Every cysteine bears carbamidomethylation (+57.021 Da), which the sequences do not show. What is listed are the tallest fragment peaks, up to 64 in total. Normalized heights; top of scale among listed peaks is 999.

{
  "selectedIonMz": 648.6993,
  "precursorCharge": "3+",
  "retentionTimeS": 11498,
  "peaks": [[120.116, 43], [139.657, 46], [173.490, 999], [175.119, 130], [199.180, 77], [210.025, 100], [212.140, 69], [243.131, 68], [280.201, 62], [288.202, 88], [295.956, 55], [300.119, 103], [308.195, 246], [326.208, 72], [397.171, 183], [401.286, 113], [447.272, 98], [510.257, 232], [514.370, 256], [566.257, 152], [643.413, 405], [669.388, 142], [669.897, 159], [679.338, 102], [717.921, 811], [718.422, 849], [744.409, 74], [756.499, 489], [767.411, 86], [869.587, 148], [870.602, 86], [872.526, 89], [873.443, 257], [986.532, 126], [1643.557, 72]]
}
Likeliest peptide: SDPPLPPGGQELLELLLR - 99%
Molecular formula: C88H146N22O27; Error: +1.7 ppm; Explained intensity: 62%; Bonds covered: 11 of 17; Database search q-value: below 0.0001; Order not shown by the fragments: S1-P3, P7-E11
Identified fragments:
y1 175.12
y2 288.20
y3 401.29
y4 514.37
y5 643.41
y6 756.50
y7 869.59
y12++ 669.39
y13++ 717.92
b3 300.12
b4 397.17
b5 510.26
int EL 243.13
int PPL 308.20
int PPGGQE 566.26
y13++ iso1 718.42

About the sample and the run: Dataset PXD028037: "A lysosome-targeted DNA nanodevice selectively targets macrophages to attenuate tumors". The sample comes from Mus musculus. Proteolysis was carried out with trypsin. Instrument used: Orbitrap Fusion Lumos. Fragmentation used: HCD.